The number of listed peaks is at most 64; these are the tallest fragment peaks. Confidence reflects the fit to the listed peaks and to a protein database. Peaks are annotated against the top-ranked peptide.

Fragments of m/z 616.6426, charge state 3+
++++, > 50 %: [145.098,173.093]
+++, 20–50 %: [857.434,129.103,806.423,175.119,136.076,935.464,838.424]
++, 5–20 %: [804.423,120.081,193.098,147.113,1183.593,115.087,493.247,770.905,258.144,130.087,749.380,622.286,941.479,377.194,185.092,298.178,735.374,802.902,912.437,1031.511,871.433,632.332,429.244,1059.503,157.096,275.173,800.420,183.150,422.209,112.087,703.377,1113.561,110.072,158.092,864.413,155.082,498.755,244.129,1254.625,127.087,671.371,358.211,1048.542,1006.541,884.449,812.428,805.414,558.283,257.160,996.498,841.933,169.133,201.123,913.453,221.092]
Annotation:
  112.087 Imm-R-NH3
  129.103 y1-H2O
  130.087 y1-NH3
  145.098 a2
  147.113 y1
  155.082 b2-H2O
  173.093 b2
  244.129 b3
  257.160 y2-H2O
  258.144 y2-NH3
  275.173 y2
  358.211 y3-CH4SO
  422.209 y3
  493.247 y4
  622.286 y5
  671.371 y6-CH4SO
  735.374 y6
  770.905 y13-CH4SO^2+
  800.420 y7-CH4SO
  802.902 y13^2+
  806.423 y14-CH4SO^2+
  838.424 y14^2+
  864.413 y7
  871.433 b8
  1113.561 b10
Best candidate: TAANEDRLIELEAM[+15.9949]QK (0.99)
Mods: oxidation on M14
Intensity explained: 50%
Cleavages seen: 10 of 15
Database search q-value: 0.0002
Order not fixed by the main ion series: T1-A2, N4-L8

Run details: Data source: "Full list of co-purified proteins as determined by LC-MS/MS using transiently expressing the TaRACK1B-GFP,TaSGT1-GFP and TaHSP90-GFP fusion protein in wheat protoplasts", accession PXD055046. Organism(s): Triticum aestivum. Recorded for this sample: material: protoplasts; genotype: transient expression of TaSGT1-GFP; treatment: bait TaSGT1-GFP; time: 16 h after transfection; extract: immunoprecipitation eluate. Enzymatic digestion was performed using trypsin. The spectra were recorded with HCD fragmentation.